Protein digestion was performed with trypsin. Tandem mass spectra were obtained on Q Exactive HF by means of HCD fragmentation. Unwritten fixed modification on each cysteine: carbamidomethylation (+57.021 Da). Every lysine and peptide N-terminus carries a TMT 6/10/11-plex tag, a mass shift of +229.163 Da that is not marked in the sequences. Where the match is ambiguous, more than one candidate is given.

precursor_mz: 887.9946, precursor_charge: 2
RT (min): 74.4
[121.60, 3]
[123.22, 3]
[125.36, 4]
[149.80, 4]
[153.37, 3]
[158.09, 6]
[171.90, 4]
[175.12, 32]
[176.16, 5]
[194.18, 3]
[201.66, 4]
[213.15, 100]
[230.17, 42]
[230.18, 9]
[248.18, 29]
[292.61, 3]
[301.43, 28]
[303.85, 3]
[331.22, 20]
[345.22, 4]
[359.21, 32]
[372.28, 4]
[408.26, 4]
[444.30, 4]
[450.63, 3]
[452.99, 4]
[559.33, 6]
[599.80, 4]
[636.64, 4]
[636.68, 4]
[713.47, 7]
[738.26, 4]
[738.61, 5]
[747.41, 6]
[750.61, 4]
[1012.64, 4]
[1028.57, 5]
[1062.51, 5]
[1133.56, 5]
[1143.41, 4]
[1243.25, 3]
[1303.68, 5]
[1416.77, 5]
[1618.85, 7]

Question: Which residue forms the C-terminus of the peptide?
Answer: R, that is, arginine.

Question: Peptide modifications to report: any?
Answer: None to report.

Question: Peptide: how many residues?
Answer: 15 residues.

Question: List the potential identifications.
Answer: EISSTGEEALALAVR
Match probability: 99%
Alternatives: nothing close

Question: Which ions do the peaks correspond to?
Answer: y1-NH3 (158.09), y1 (175.12), intact tag (230.17), a1 (331.22), y3 (345.22), b1 (359.21), a2 (444.30), b3 (559.33), y7 (713.47), b5 (747.41), y10 (1028.57), b8 (1062.51), b9 (1133.56), y13 (1303.68), y14 (1416.77)

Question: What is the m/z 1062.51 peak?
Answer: m/z 1062.51: b8, the first 8 residues (EISSTGEE), charge 1+.

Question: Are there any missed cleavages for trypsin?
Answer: No site was missed.